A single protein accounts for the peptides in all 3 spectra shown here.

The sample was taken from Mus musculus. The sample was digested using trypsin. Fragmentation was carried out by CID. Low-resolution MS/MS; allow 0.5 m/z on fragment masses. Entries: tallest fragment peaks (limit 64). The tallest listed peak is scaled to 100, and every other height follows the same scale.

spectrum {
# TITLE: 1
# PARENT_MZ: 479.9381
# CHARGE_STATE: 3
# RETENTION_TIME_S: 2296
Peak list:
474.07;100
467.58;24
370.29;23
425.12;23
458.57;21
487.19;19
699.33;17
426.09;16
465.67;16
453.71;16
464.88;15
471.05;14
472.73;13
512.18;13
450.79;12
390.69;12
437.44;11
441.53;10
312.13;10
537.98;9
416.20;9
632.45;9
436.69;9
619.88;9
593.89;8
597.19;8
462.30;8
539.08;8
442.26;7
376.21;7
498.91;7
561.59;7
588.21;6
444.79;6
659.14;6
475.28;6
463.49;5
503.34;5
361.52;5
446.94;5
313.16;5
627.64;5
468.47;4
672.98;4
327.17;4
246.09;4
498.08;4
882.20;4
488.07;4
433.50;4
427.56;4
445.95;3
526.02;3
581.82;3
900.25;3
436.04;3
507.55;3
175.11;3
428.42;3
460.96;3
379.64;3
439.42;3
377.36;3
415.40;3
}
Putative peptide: (+229.16)-GSLPDNSILHR
Confidence: 0.99
Next best: none close
Annotated peaks: 175.11 (y(1)) | 312.13 (y(2)) | 370.29 (y(6)++) | 425.12 (y(3)) | 450.79 (b(7)++) | 474.07 (precursor-H2O+++) | 487.19 (b(3)) | 488.07 (b(3) M+1) | 632.45 (b(10)++) | 699.33 (b(5))

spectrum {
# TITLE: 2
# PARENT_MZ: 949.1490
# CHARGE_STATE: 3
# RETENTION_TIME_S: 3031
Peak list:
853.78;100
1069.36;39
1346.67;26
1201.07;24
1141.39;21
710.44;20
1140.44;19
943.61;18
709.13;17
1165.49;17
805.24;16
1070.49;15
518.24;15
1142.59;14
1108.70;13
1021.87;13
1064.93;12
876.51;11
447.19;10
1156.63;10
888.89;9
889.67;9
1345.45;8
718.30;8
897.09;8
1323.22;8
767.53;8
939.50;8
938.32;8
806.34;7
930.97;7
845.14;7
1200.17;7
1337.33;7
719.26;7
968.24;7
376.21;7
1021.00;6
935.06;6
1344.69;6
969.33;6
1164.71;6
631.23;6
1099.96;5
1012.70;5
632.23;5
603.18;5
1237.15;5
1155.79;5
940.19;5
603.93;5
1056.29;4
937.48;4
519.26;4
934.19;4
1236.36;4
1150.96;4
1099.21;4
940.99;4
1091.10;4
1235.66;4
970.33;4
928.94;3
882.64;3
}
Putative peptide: (+229.16)-SYNDRNPETLNGDATYSSLAAK(+229.16)
Confidence: 0.99
Next best: none close
Annotated peaks: 376.21 (y(1)) | 447.19 (y(2)) | 518.24 (y(3)) | 519.26 (y(3) M+1) | 603.18 (b(8)++) | 631.23 (y(4)) | 709.13 (b(4)) | 710.44 (b(10)++) | 718.30 (y(5)) | 805.24 (y(6)) | 806.34 (y(6) M+1) | 853.78 (b(13)++) | 876.51 (y(15)-H2O++) | 888.89 (b(14)++) | 939.50 (b(15)++) | 968.24 (y(7)) | 1021.00 (b(16)++) | 1064.93 (b(17)++) | 1069.36 (y(8)) | 1070.49 (y(8) M+1) | 1140.44 (y(9)) | 1200.17 (b(20)++) | 1235.66 (b(21)++)

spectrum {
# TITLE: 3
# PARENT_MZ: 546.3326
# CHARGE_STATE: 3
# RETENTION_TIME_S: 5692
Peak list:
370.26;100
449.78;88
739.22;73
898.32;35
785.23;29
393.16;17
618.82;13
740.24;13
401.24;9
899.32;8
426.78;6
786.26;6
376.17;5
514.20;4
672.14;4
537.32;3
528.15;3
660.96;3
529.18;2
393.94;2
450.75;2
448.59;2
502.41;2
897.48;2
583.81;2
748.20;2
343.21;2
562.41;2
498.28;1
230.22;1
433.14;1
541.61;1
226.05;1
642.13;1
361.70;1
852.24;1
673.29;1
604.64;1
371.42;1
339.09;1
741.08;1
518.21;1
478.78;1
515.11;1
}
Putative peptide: (+229.16)-LISELLPQIPER
Confidence: 0.99
Next best: none close
Annotated peaks: 370.26 (y(6)++) | 393.16 (b(5)++) | 401.24 (y(3)) | 426.78 (y(7)++) | 449.78 (b(6)++) | 514.20 (y(4)) | 515.11 (y(4) M+1) | 618.82 (b(9)++) | 672.14 (b(4)) | 673.29 (b(4) M+1) | 739.22 (y(6)) | 740.24 (y(6) M+1) | 785.23 (b(5)) | 786.26 (b(5) M+1) | 898.32 (b(6)) | 899.32 (b(6) M+1)

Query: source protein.
Sorbin and SH3 domain-containing protein 2 (Sorbs2, Q3UTJ2).

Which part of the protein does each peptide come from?
SYNDRNPETLNGDATYSSLAAK (47-68), GSLPDNSILHR (828-838), LISELLPQIPER (839-850).

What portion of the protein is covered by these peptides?
The protein has 1180 residues and they cover 45 of them (4%).